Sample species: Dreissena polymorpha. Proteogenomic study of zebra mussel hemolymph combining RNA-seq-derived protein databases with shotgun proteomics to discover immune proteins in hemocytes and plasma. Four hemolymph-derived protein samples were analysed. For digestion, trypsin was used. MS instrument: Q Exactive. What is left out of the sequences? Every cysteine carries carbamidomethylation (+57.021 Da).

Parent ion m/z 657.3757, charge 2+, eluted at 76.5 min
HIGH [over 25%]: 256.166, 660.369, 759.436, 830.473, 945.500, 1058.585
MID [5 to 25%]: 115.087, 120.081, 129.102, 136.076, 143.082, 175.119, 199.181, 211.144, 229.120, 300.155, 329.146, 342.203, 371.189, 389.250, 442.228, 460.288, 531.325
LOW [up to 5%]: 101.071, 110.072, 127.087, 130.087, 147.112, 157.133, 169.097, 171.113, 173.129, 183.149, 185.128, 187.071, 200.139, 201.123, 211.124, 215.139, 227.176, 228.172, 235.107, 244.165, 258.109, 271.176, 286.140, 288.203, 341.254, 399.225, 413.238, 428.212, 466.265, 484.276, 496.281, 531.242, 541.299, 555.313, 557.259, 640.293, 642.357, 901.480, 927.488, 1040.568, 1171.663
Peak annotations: 115.09: a2+, 143.08: b2+, 157.13: internal AL-CO, 171.11: internal AV, 175.12: y1+, 185.13: internal AL, 187.07: internal DA, 199.18: internal LI-CO, 201.12: internal ID-CO, 215.14: internal TL, 227.18: internal LI, 228.17: a3+, 229.12: internal ID, 256.17: b3+, 271.18: y2-NH3+, 286.14: internal DAV, 288.20: y2+, 300.16: internal IDA, 342.20: internal LID, 389.25: y3+, 399.23: internal IDAV, 413.24: internal ALID, 460.29: y4+, 466.27: b5-H2O+, 484.28: b5+, 531.33: y5+, 555.31: b6+, 642.36: y6-H2O+, 660.37: y6+, 759.44: y7+, 830.47: y8+, 927.49: y9-H2O+, 945.50: y9+, 1040.57: y10-H2O+, 1058.59: y10+, 1171.66: y11+
Match: AALIDAVEAATLR, 99%
Modifications: none
Calculated mass: 1312.7351 Da
Intensity explained: 82%
Bond coverage: 11 of 12
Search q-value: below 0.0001
Neutral mass: 1312.737 Da
Order not shown by the fragments: none